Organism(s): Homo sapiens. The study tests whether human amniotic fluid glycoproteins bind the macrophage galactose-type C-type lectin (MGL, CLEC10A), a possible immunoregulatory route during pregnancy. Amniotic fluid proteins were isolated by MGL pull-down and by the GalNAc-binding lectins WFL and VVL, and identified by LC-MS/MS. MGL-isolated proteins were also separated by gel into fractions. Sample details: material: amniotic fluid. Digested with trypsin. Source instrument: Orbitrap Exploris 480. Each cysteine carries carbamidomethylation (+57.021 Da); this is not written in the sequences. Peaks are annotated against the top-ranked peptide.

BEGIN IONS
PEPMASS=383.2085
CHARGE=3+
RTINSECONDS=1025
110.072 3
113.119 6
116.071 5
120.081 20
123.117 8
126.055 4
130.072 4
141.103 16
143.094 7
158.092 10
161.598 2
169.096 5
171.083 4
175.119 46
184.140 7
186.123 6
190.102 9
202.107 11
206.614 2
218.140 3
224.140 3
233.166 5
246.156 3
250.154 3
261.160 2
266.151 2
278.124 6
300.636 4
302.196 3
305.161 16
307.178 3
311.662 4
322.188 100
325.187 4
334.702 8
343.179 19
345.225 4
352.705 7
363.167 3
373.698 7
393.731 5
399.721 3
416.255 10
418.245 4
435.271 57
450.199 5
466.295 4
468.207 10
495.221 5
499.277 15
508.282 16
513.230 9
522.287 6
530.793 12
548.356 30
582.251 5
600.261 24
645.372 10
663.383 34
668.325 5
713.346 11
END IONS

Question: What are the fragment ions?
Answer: 120.081 Imm-F; 158.092 y1-NH3; 161.598 y2²⁺; 175.119 y1; 218.140 y3²⁺; 233.166 int(LF-CO); 261.160 int(LF); 305.161 y2-NH3; 322.188 y2; 418.245 y3-NH3; 435.271 y3; 508.282 y8-H2O²⁺; 548.356 y4; 582.251 b5-H2O; 600.261 b5; 713.346 b6

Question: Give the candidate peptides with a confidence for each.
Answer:
* NQEDIILFR: probable, 90%

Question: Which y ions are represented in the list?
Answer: y1, y2, y3 and y4.